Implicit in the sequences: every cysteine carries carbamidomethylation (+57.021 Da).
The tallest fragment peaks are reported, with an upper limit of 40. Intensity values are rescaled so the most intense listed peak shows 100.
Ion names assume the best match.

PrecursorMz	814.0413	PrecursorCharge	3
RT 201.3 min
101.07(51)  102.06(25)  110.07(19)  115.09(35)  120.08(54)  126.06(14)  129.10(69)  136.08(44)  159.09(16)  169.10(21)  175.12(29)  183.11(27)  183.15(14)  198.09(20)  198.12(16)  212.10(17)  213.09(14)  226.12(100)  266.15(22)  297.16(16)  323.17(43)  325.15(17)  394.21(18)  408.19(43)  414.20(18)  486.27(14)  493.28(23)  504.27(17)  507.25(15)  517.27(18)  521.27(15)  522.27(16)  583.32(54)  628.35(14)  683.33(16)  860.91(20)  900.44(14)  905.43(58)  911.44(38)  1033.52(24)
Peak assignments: 905.43 = y8, 101.07 = immonium Q, 408.19 = b4-H3PO4, 911.44 = y16^2, 175.12 = y1, 183.11 = a2, 102.06 = immonium E, 1033.52 = y9, 860.91 = y15^2, 517.27 = y9^2, 504.27 = y4, 521.27 = b5-H3PO4, 486.27 = y4-H2O
Possible peptides:
- (-17.03)-QVQS(+79.97)LTCEVDALKGTNESLER (probable)
Modifications: cyclisation to pyroglutamate on the N-terminus and phosphorylation on S4
Theoretical neutral mass: 2439.0989 Da
Precursor mass error: +1.3 ppm
Intensity explained: 34%
Cleavages seen: 6 of 20
Protein: Vimentin (VIM, P08670)
Protein positions: 322-342
Organism: Homo sapiens
Observed mass: 2439.102 Da
Residues the ladder does not order: Q1-L5, C7-L12, G14-E17, S18-E20

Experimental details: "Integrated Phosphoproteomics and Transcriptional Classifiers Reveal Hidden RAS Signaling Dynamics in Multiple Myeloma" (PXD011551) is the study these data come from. The sample was prepared from Homo sapiens. Sample details: health: multiple myeloma; strain: AMO-1; extract: phosphopeptide enrichment (Fe3+-IMAC). Proteins were digested with trypsin. Instrument: Q Exactive Plus; fragmentation: HCD.